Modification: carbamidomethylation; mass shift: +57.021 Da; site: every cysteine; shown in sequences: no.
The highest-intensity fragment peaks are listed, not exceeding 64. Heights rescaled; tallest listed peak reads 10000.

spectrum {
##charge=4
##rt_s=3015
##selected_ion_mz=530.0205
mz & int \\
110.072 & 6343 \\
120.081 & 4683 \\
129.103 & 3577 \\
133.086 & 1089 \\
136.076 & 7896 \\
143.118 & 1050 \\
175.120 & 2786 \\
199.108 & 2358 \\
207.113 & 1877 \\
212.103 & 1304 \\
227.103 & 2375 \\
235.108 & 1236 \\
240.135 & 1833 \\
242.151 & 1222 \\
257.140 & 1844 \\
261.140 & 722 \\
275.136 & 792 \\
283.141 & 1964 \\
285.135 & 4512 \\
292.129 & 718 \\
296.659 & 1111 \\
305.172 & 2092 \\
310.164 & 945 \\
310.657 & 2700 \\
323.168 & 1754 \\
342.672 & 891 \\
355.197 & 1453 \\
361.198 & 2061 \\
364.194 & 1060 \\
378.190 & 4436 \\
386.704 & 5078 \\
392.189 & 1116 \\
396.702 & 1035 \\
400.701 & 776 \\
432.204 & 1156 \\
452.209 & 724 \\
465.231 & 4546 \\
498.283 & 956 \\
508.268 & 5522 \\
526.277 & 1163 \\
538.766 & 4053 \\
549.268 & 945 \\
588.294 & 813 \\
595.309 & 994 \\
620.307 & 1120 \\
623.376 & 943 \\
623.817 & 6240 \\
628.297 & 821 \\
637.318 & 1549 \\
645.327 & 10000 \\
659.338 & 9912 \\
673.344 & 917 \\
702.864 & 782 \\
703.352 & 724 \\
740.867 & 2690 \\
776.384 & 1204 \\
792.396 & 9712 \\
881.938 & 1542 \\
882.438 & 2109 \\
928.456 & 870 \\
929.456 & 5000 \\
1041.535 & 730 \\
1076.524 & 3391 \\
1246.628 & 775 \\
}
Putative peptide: PEKPNAYAGIFHFHFWR (prob. 99%)
Mods: none
Chemical formula: C104H137N27O22
Calculated monoisotopic mass: 2116.0431 Da
Error: +4.6 ppm
Source protein: Calpain-5 (CAPN5, O15484)
Location: 111-127
Observed mass: 2116.053 Da
Fragment assignments: y1 175.120, y2 361.198, y3 508.268, y4 645.327, y4^2 323.168, y5 792.396, y5^2 396.702, y6 929.456, y6^2 465.231, y7 1076.524, y7^2 538.766, y8^2 595.309, y9 1246.628, y9^2 623.817, y10^2 659.338, y11^2 740.867, y12^2 776.384, y14^2 881.938, y14^3 588.294, b2 227.103, b3 355.197, b7^2 400.701, b9 928.456, b10 1041.535, y4-NH3 628.297, b5-NH3 549.268, b5-NH3^2 275.136, b6-NH3 620.307, b6-H2O^2 310.164, b6-NH3^2 310.657, b7-NH3^2 392.189, a2 199.108, internal AY-CO 207.113, internal PN 212.103, internal AY 235.108, internal AGI 242.151, internal FH-CO 257.140, internal PNA 283.141, internal FH 285.135, internal YAG 292.129, internal FHF 432.204, H immonium 110.072, F immonium 120.081, Y immonium 136.076, y14^2 iso1 882.438

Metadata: Source organism: Homo sapiens. Ion dissociation was performed by HCD.